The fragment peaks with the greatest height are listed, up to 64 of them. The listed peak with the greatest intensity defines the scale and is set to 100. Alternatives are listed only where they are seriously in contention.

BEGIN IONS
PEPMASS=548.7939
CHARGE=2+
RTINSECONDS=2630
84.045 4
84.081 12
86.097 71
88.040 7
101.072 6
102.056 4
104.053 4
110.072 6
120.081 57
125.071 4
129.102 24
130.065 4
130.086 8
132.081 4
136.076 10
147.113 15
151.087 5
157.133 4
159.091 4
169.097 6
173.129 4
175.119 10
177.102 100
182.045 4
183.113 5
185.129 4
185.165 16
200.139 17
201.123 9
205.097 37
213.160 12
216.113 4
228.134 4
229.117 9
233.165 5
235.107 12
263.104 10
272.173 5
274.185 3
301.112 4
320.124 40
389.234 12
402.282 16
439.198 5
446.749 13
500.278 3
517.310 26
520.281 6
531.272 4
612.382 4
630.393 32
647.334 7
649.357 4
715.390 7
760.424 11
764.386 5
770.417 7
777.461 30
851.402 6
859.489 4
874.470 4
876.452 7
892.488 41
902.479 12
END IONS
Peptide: FGDFIRDVK
ID confidence: high, 85%
Could also be: FGDFIDRVK (very low, 10%)
The peaks leave doubt about the order of one residue pair.
Mods: none
Formula: C51H77N13O14
Monoisotopic mass: 1095.5713 Da
Precursor error: +1.8 ppm
Matched intensity: 68%
Cleavages seen: 6 of 8
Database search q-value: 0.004
Neutral mass: 1095.573 Da
Order not fixed by the main ion series: F1-G2, R6-D7
Explained peaks (best match):
84.081  immonium K-NH3
86.097  immonium L/I
88.040  immonium D
120.081  immonium F
129.102  y1-H2O
130.086  y1-NH3
147.113  y1
177.102  a2
205.097  b2
235.107  internal DF-CO
263.104  internal DF
320.124  b3
389.234  y6^2+
446.749  y7^2+
500.278  y4-NH3
517.310  y4
612.382  y5-H2O
630.393  y5
777.461  y6
851.402  b7
874.470  y7-H2O
892.488  y7

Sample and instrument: Peptides were generated by digestion with trypsin. Which instrument? Q Exactive HF.